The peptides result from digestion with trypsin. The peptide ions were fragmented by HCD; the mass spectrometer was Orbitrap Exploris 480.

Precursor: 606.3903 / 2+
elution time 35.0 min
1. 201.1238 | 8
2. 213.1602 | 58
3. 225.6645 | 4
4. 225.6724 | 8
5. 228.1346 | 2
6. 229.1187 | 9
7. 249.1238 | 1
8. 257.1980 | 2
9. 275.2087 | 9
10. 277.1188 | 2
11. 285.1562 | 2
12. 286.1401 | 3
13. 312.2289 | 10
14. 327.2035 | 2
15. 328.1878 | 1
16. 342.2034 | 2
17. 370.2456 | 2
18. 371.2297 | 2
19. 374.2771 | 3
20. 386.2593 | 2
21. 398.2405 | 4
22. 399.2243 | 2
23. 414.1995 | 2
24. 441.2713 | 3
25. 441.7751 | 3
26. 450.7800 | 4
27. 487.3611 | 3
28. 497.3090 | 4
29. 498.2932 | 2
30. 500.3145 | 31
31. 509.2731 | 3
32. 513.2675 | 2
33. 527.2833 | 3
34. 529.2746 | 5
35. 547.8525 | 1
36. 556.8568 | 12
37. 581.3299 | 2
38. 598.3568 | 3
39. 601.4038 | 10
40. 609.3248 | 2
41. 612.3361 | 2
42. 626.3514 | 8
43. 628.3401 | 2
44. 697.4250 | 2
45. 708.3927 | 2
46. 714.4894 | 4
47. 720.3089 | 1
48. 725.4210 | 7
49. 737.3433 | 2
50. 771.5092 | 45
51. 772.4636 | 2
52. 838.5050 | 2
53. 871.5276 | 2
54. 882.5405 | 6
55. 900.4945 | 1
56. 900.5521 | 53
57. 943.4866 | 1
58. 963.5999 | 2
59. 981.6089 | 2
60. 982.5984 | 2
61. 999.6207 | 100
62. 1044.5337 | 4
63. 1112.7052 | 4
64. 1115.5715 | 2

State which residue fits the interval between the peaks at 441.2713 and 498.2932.
The match is glycine (G): gap 57.0219, residue mass 57.0215.

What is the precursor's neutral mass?
Neutral mass = 2 × (m/z − 1.00728) = 1210.766 Da.

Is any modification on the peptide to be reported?
No, none to report.

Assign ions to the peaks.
{"275.2087": "y2 +KK", "374.2771": "y3 +V", "487.3611": "y4 +L", "601.4038": "y5 +N", "714.4894": "y6 +I", "771.5092": "y7 +G", "386.2593": "y7++", "900.5521": "y8 +E", "450.7800": "y8++", "999.6207": "y9 +V", "500.3145": "y9++", "1112.7052": "y10 +I", "556.8568": "y10++", "213.1602": "b2 +VI", "312.2289": "b3 +V", "441.2713": "b4 +E", "498.2932": "b5 +G", "725.4210": "b7 +IN", "838.5050": "b8 +L", "257.1980": "y2-H2O", "882.5405": "y8-H2O", "441.7751": "y8-H2O++", "981.6089": "y9-H2O", "982.5984": "y9-NH3", "547.8525": "y10-H2O++", "708.3927": "b7-NH3", "697.4250": "a7", "201.1238": "int(VE-CO)", "228.1346": "int(IN)", "229.1187": "int(VE)", "285.1562": "int(GIN)", "286.1401": "int(VEG)", "327.2035": "int(NLV)", "342.2034": "int(IVE)", "398.2405": "int(GINL)", "399.2243": "int(IVEG)", "414.1995": "int(EGIN)"}

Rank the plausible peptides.
VIVEGINLVKK (99%)

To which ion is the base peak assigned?
m/z 999.6207 corresponds to y9, i.e. the last 9 residues (VEGINLVKK), charge 1+.

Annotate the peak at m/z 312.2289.
At m/z 312.2289: b3, corresponding to the first 3 residues (VIV), charge 1+.